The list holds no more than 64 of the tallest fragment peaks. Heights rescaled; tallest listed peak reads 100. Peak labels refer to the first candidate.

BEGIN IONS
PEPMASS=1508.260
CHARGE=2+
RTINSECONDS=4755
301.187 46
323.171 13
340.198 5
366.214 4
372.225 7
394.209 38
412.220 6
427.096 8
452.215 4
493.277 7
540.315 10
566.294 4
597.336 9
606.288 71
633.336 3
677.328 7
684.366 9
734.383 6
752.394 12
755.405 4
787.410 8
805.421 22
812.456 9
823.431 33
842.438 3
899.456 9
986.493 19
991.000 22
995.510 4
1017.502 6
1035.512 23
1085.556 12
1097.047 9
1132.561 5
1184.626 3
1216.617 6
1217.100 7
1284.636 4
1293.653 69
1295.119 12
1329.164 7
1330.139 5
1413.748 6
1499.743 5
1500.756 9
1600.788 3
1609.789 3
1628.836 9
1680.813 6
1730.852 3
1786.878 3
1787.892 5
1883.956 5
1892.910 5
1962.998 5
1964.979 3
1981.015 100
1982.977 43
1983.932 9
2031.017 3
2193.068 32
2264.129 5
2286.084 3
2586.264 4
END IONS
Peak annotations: y_3 +PGK = 301.187, y_4 +A = 372.225, y_6 +PA = 540.315, y_7 +G = 597.336, y_8 +S = 684.366, y_9 +A = 755.405, y_10 +S = 842.438, y_11 +G = 899.456, y_12 +S = 986.493, y_13 +V = 1085.556, y_14 +V = 1184.626, y_17 +GAT = 1413.748, y_18 +S = 1500.756, y_20 +GA = 1628.836, y_22 +GT = 1786.878, y_23 +P = 1883.956, y_24 +P = 1981.015, y_24++ = 991.000, y_26 +PD = 2193.068, y_26++ = 1097.047, y_27 +A = 2264.129, y_29++ +PA = 1216.617, y_31 +PG = 2586.264, y_31++ = 1293.653, y_32++ +A = 1329.164, b_9 = 752.394, b_10 +A = 823.431, b_12 +PD = 1035.512, b_13 +P = 1132.561, b_21 = 1730.852, y_24-H2O = 1962.998, y_31-H2O++ = 1284.636, b_5-H2O = 412.220, b_7-H2O = 566.294, b_9-H2O = 734.383, b_10-H2O = 805.421, b_12-H2O = 1017.502, prec-NH3++ = 1499.743, int APGP = 323.171, int PGPAA = 394.209, int PAAPD = 452.215, y_22 13C = 1787.892
Best match: VTASAPGPAAPDPPGTGASGATVVSGSASGPAAPGK
Reliability: secure
Other possibilities: none found
Mods: none | Elemental formula: C128H207N37O47 | Matched intensity: 73%

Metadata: The sample derives from Homo sapiens. Sample details: strain: HEK293T; material: cells. Proteins were subjected to digestion with trypsin. Fragmentation used: HCD.